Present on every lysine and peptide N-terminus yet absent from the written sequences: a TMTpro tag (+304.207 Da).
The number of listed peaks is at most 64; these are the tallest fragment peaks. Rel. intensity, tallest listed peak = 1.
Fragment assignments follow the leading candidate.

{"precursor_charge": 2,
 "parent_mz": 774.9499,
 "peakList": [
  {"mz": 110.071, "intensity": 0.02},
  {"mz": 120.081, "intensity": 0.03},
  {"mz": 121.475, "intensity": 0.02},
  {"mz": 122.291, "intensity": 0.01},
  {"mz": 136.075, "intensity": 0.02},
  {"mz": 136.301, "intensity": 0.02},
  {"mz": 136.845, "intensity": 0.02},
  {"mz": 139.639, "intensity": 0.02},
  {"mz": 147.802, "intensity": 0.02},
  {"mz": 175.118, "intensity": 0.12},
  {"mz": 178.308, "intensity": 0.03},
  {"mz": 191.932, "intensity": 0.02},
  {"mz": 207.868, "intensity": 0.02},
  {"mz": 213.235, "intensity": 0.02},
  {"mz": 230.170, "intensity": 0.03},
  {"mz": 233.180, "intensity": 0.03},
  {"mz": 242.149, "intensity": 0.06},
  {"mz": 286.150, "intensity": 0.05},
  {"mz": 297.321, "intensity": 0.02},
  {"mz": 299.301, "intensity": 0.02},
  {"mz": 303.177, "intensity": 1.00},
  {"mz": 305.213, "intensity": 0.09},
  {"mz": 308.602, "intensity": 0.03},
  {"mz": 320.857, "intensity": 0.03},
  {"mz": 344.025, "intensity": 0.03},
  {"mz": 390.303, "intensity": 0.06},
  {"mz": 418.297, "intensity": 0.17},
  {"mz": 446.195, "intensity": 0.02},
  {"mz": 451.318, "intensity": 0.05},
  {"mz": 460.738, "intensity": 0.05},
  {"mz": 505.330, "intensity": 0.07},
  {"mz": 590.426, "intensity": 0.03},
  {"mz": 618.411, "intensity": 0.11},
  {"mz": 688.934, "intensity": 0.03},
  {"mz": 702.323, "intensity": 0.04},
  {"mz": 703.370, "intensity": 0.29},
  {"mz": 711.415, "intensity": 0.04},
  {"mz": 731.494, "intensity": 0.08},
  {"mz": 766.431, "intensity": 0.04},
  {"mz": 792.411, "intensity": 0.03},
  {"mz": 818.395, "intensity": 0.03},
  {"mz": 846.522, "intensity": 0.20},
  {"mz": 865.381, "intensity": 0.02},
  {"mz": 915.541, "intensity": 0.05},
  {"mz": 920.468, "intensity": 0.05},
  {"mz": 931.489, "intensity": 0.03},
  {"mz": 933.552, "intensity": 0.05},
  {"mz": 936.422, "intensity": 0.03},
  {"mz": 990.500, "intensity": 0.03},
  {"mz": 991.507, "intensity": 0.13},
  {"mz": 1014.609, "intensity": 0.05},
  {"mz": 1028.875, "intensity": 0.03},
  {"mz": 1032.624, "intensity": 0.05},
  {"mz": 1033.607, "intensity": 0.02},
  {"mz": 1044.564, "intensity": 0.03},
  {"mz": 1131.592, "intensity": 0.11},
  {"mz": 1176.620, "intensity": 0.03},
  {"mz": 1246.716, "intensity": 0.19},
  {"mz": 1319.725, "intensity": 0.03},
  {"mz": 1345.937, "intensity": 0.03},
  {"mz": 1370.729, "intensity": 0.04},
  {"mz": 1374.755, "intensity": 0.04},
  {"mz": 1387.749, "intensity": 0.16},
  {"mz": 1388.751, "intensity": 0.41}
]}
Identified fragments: 175.118 y1, 286.150 y2-NH3, 303.177 y2, 305.213 tag ion, 390.303 a1, 418.297 b1, 505.330 b2, 618.411 b3, 703.370 y6, 731.494 b4, 766.431 parent-NH3++, 818.395 y7, 846.522 b5, 915.541 b6-H2O, 931.489 y8, 933.552 b6, 1014.609 b7-H2O, 1032.624 b7, 1044.564 y9, 1131.592 y10, 1246.716 b9
ID: LSLLDSVVDQR
P(correct): 99%
Close rivals: none close
Modified residues: only the fixed ones
Chemical formula: C61[13C]7H118N16[15N]2O22
Theoretical neutral mass: 1547.8844 Da
Mass error: +0.6 ppm
Intensity explained: 61%
Backbone bonds with an ion: 9 of 10
Species: Mus musculus
Order not fixed by the main ion series: V8-D9

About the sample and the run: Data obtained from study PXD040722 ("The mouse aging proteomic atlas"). The sample analysed here came from Mus musculus. Protease for the digest: trypsin. The measurements were made on Orbitrap Fusion Lumos.